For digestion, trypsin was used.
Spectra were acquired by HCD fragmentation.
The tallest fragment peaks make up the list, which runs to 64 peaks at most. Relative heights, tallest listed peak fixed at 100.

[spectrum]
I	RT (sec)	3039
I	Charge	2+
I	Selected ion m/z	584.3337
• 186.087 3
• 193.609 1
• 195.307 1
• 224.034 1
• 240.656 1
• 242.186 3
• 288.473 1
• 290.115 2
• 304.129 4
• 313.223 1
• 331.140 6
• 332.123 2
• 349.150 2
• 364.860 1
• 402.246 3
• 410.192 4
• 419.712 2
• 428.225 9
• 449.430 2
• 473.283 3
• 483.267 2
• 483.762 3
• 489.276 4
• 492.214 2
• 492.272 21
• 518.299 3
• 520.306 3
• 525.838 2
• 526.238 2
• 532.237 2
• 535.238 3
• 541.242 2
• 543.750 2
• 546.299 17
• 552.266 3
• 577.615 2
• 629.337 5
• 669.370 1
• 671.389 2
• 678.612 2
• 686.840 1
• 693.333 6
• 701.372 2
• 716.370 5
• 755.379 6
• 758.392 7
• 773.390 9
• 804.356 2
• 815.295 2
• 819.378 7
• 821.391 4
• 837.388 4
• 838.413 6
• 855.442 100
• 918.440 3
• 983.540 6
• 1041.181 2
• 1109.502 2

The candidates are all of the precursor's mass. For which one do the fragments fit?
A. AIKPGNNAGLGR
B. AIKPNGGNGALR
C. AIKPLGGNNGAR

A (AIKPGNNAGLGR). Ion types: b and y; matched: 9 for A, 6 for B and 6 for C.

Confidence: secure
Assignments: y4 at 402.246, y5 at 473.283, y7 at 701.372, y8 at 758.392, y9 at 855.442, y9++ at 428.225, y10 at 983.540, y10++ at 492.272, b3 at 313.223, y9-NH3 at 838.413, y9-NH3++ at 419.712, y10-NH3++ at 483.762, int. NA at 186.087, int. IK at 242.186